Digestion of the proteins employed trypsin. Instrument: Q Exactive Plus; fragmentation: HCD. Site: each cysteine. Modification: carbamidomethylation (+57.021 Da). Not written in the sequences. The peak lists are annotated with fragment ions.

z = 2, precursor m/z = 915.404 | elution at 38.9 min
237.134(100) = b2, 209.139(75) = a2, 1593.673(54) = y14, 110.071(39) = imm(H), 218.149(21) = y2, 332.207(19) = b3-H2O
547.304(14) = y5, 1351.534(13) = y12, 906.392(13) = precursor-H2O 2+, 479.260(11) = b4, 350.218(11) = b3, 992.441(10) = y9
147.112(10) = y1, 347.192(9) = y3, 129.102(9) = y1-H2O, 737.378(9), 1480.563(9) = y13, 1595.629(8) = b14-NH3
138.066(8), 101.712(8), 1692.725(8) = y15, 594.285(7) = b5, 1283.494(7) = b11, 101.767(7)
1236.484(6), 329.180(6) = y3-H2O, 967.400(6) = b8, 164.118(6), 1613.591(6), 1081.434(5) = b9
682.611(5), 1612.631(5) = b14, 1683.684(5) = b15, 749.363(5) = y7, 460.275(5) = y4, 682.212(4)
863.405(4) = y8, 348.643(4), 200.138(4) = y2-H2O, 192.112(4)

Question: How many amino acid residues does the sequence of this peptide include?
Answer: It has 16 residues.

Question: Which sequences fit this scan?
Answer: HVLEDEDENSDSLEAK
Confidence in the match: 99%

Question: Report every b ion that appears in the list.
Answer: b2, b3, b4, b5, b8, b9, b11, b14 and b15.

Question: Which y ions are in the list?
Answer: y1, y2, y3, y4, y5, y7, y8, y9, y12, y13, y14 and y15.

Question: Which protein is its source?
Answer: Transmembrane protein (AXG93_1024s1080, A0A176VN80), residues 304 to 319 (shared; other genes: 1).